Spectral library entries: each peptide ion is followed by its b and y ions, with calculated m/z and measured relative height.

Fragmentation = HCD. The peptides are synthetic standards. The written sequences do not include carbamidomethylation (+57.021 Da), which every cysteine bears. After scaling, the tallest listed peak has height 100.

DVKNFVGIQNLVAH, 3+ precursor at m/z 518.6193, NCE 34
156.0768: 95.5 "y1", 215.1026: 8.4 "b2", 220.1368: 1.1 "y4++",
227.1139: 100.0 "y2", 277.1583: 0.6 "y5++", 302.6581: 1.0 "b5++",
326.1823: 43.6 "y3", 341.1876: 5.1 "y6++", 343.1976: 6.4 "b3",
352.1923: 2.0 "b6++", 380.7030: 2.8 "b7++", 397.7296: 1.5 "y7++",
437.2451: 6.6 "b8++", 439.2664: 16.9 "y4", 457.2405: 14.8 "b4",
501.2744: 4.5 "b9++", 553.3093: 34.9 "y5", 558.2958: 1.0 "b10++",
604.3090: 42.2 "b5", 606.3302: 0.7 "y11++", 670.3777: 1.7 "y12++",
681.3679: 21.9 "y6", 703.3774: 5.7 "b6", 760.3988: 27.9 "b7",
794.4519: 1.5 "y7", 851.4734: 12.6 "y8", 873.4828: 4.4 "b8",
950.5418: 0.5 "y9", 1001.5414: 0.7 "b9", 1115.5844: 1.1 "b10"

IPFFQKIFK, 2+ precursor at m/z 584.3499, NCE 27
147.1128: 3.9 "y1", 211.1441: 5.8 "b2", 294.1812: 3.8 "y2",
358.2125: 1.7 "b3", 405.7473: 0.5 "y6++", 407.2653: 1.3 "y3",
479.2815: 6.6 "y7++", 505.2809: 0.7 "b4", 511.2971: 0.6 "b8++",
527.8079: 100.0 "y8++", 535.3602: 1.2 "y4", 633.3395: 0.6 "b5",
663.4188: 2.9 "y5", 761.4344: 2.5 "b6", 810.4872: 9.1 "y6",
874.5186: 1.8 "b7", 957.5557: 14.9 "y7", 1021.5870: 1.7 "b8",
1054.6084: 8.3 "y8"

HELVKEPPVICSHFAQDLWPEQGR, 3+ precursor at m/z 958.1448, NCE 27
175.1190: 6.8 "y1", 267.1088: 30.1 "b2", 360.1990: 12.0 "y3",
380.1928: 14.0 "b3", 479.2613: 23.7 "b4", 586.2944: 56.2 "y5",
736.3988: 26.8 "b6", 742.3575: 15.8 "y12++", 772.3737: 19.1 "y6",
837.4271: 13.0 "b14++", 872.9456: 21.3 "b15++", 885.4577: 18.8 "y7",
994.4883: 20.9 "b17++", 1000.4847: 13.5 "y8", 1051.0304: 16.6 "b18++",
1069.0178: 100.0 "y18++", 1128.5432: 12.1 "y9", 1133.5391: 18.2 "y19++",
1144.0701: 15.3 "b19++", 1197.5865: 57.0 "y20++", 1199.5803: 20.6 "y10",
1247.1208: 18.4 "y21++", 1303.6628: 34.8 "y22++", 1346.6488: 27.1 "y11"

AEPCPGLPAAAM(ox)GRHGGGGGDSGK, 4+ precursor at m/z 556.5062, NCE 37
147.1128: 14.9 "y1", 201.0870: 33.7 "b2", 204.1343: 13.8 "y2",
291.1663: 55.1 "y3", 396.8440: 2.7 "y13+++", 406.1932: 2.5 "y4",
414.6834: 2.1 "y10++", 420.5230: 6.7 "y14+++", 444.2021: 7.3 "y15+++",
463.2147: 3.4 "y5", 467.8811: 1.4 "y16+++", 500.2320: 43.8 "y17+++",
520.2361: 5.1 "y6", 521.2447: 19.5 "y12++", 537.9267: 2.1 "y18+++",
577.2576: 5.2 "y7", 589.2848: 12.8 "y20+++", 594.7624: 17.5 "y13++",
612.2446: 2.0 "b6", 630.2809: 30.9 "y14++", 642.6284: 2.6 "y21+++",
665.7995: 37.4 "y15++", 691.3005: 11.3 "y9", 698.3290: 1.6 "b14++",
701.3181: 34.0 "y16++", 725.3287: 1.6 "b7", 749.8444: 100.0 "y17++",
806.3865: 4.1 "y18++", 828.3595: 6.9 "y10", 834.8972: 10.9 "y19++",
883.4236: 21.9 "y20++", 1041.4821: 6.1 "y12", 1188.5175: 2.1 "y13",
1498.6815: 1.5 "y17"

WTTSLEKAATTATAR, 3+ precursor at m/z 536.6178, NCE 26
175.1190: 1.2 "y1", 246.1561: 1.4 "y2", 288.1343: 15.7 "b2",
310.6718: 2.8 "y6++", 347.2037: 8.3 "y3", 418.2408: 14.0 "y4",
445.7563: 6.5 "y9++", 459.2400: 1.1 "b8++", 494.7585: 0.9 "b9++",
510.2776: 11.3 "y10++", 519.2885: 24.5 "y5", 545.2824: 1.5 "b10++",
566.8196: 7.5 "y11++", 610.3357: 23.2 "y12++", 620.3362: 21.1 "y6",
660.8595: 100.0 "y13++", 691.3734: 14.4 "y7", 711.3834: 57.9 "y14++",
717.3672: 1.4 "b14++", 762.4105: 14.7 "y8", 846.4356: 0.6 "b7",
890.5054: 3.7 "y9", 917.4727: 0.6 "b8", 988.5098: 1.2 "b9",
1019.5480: 1.9 "y10"

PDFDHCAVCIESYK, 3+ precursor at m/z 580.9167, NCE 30
147.1128: 34.2 "y1", 199.1077: 2.1 "y3++", 213.0870: 48.8 "b2",
306.6243: 18.3 "b5++", 310.1761: 22.9 "y2", 320.1711: 1.7 "y5++",
360.1554: 3.8 "b3", 386.6396: 82.1 "b6++", 397.2082: 43.2 "y3",
400.1864: 12.5 "y6++", 422.1581: 82.4 "b7++", 449.7206: 4.3 "y7++",
475.1823: 14.9 "b4", 526.2507: 39.5 "y4", 551.7077: 26.7 "b9++",
565.2545: 10.1 "y9++", 608.2497: 3.9 "b10++", 612.2413: 24.7 "b5",
633.7839: 28.0 "y10++", 639.3348: 36.4 "y5", 672.7710: 3.1 "b11++",
691.2974: 11.5 "y11++", 716.2870: 4.5 "b12++", 764.8316: 40.8 "y12++",
772.2719: 7.7 "b6", 799.3655: 100.0 "y6", 822.3451: 89.0 "y13++",
843.3090: 27.9 "b7", 898.4339: 44.5 "y7", 942.3774: 21.0 "b8",
969.4710: 31.1 "y8", 1102.4081: 6.6 "b9", 1129.5016: 12.8 "y9"

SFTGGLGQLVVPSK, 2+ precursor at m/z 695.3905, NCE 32
147.1128: 7.0 "y1", 234.1448: 12.4 "y2", 235.1077: 19.6 "b2",
331.1976: 100.0 "y3", 336.1554: 4.5 "b3", 385.7422: 0.1 "y7++",
393.1768: 0.6 "b4", 430.2660: 26.1 "y4", 450.1983: 1.9 "b5",
470.7949: 0.2 "y9++", 529.3344: 4.9 "y5", 563.2824: 1.7 "b6",
578.3402: 0.4 "y12++", 620.3038: 0.6 "b7", 642.4185: 4.7 "y6",
748.3624: 1.1 "b8", 770.4771: 1.9 "y7", 827.4985: 13.0 "y8",
861.4465: 1.6 "b9", 940.5826: 2.5 "y9", 960.5149: 1.1 "b10",
997.6041: 3.9 "y10", 1054.6255: 7.4 "y11", 1059.5834: 0.5 "b11",
1155.6732: 6.4 "y12"

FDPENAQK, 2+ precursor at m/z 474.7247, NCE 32
147.1128: 15.4 "y1", 263.1026: 25.3 "b2", 275.1714: 5.0 "y2",
343.6770: 99.6 "y6++", 346.2085: 6.7 "y3", 401.1905: 1.9 "y7++",
460.2514: 22.1 "y4", 589.2940: 22.2 "y5", 686.3468: 100.0 "y6",
801.3737: 8.3 "y7"

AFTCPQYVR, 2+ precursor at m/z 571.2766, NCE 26
175.1190: 3.7 "y1", 219.1128: 20.7 "b2", 274.1874: 2.9 "y2",
320.1605: 9.6 "b3", 331.6847: 7.8 "y5++", 411.7000: 11.7 "y6++",
437.2507: 4.0 "y3", 480.1911: 2.1 "b4", 535.7581: 3.6 "y8++",
565.3093: 3.0 "y4", 662.3621: 100.0 "y5", 822.3927: 29.5 "y6",
868.3658: 0.4 "b7", 923.4404: 52.8 "y7", 967.4342: 0.5 "b8",
1070.5088: 0.5 "y8"